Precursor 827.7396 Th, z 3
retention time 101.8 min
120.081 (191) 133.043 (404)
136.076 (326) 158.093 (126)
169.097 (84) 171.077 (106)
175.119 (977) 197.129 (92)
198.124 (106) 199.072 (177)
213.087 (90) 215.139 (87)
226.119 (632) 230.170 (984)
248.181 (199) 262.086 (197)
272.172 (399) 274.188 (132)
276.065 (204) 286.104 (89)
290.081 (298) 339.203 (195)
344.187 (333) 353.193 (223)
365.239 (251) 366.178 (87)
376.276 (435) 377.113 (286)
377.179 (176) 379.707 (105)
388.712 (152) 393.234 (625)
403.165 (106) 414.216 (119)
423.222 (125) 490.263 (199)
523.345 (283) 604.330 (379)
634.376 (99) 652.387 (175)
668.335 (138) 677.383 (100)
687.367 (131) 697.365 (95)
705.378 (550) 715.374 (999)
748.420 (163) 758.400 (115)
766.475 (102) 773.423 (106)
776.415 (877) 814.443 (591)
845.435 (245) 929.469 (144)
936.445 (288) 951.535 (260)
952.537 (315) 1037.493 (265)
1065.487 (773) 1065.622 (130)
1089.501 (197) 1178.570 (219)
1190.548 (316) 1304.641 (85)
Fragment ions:
mz,ion
175.12,y1 +R
377.18,y3 +SD
490.26,y4 +I
715.37,y6 +PQ
814.44,y7 +V
929.47,y8 +D
1089.50,y9 +C[+57.0215]
1190.55,y10 +T
393.23,b1 +[+229.1629]-Y
604.33,b3 +PN
705.38,b4 +T
776.42,b5 +A
936.45,b6 +C[+57.0215]
1065.49,b7 +E
1178.57,b8 +L
158.09,y1-NH3
697.37,y6-H2O
687.37,b4-H2O
758.40,b5-H2O
365.24,a1
677.38,a4
748.42,a5
1037.49,a7
197.13,int(VP)
198.12,int(PQ-CO)
215.14,int(LT)
226.12,int(PQ)
262.09,int(TC[+57.0215])
276.07,int(C[+57.0215]D)
290.08,int(C[+57.0215]E)
339.20,int(PQI)
377.11,int(TC[+57.0215]D)
403.17,int(C[+57.0215]EL)
133.04,imm C(cam)
136.08,imm Y
230.17,intact tag
Call: [+229.1629]-YPNTAC[+57.0215]ELLTC[+57.0215]DVPQISDR
Match probability: 99%
Mods: a TMT 6/10/11-plex tag on the N-terminus, carbamidomethylation on C6 and carbamidomethylation on C11
Monoisotopic mass: 2480.1879 Da
Matched intensity: 71%
Backbone bonds with an ion: 15 of 18
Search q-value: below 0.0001
Measured neutral mass: 2480.197 Da

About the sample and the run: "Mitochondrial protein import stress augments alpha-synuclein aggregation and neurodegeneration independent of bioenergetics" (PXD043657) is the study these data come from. Species: Mus musculus. Sample details: material: spinal cord, Triton X-100 insoluble fraction; extract: 0.5% Triton X-100 insoluble fraction. Cleavage enzyme: trypsin. Recorded on Orbitrap Fusion Lumos.